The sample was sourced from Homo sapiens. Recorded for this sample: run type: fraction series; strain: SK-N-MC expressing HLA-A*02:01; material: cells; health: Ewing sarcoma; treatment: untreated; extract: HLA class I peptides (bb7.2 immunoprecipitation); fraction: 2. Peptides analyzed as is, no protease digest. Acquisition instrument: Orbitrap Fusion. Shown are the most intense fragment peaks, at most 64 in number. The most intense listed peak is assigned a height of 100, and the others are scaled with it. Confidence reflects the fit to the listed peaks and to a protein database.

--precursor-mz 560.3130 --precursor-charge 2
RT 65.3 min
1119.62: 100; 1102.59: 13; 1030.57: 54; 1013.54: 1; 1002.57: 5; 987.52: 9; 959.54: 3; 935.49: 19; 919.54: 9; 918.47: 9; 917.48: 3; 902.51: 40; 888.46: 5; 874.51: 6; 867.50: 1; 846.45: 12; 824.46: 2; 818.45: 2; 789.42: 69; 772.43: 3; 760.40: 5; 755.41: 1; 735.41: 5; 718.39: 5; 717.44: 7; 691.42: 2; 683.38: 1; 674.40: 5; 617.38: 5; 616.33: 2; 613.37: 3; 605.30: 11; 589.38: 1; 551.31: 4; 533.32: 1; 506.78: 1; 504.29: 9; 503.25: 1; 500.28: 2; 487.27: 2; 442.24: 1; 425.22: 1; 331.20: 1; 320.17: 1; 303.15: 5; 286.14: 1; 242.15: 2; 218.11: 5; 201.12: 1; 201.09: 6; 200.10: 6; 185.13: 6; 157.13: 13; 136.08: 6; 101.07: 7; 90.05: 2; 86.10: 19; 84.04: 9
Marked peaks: 84.04 = Imm-Q-NH3, 86.10 = Imm-L/I, 90.05 = y1, 101.07 = Imm-Q, 136.08 = Imm-Y, 157.13 = a2, 185.13 = b2, 200.10 = y2-H2O, 201.09 = y2-NH3, 218.11 = y2, 242.15 = LQ internal, 286.14 = IGD internal, 320.17 = YR internal, 331.20 = y3, 442.24 = RIGD internal, 487.27 = b4-NH3, 503.25 = y5, 504.29 = b4, 506.78 = b9-H2O 2+, 551.31 = precursor-H2O 2+, 589.38 = a5, 616.33 = y6, 617.38 = b5, 674.40 = b6, 755.41 = y7-NH3, 772.43 = y7, 789.42 = b7, 874.51 = a8, 902.51 = b8, 917.48 = y8-H2O, 918.47 = y8-NH3, 935.49 = y8, 1002.57 = a9, 1013.54 = b9-NH3, 1030.57 = b9, 1119.62 = precursor
Candidate peptides:
  ALYRIGDLQA - confident, 99%
Calculated mass: 1118.6084 Da; Mass error: +2.7 ppm; Intensity explained: 80%; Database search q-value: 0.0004; From protein: Amino acid transporter heavy chain SLC3A2 (SLC3A2, P08195); Organism: Homo sapiens; Residues whose order the peaks leave open: A1-L2
Another precursor seems to contribute: RITELM(ox)QVL, 2+, precursor 559.82. Ions: 500.28 = b4, 613.37 = b5, 760.40 = b6, 888.46 = b7, 987.52 = b8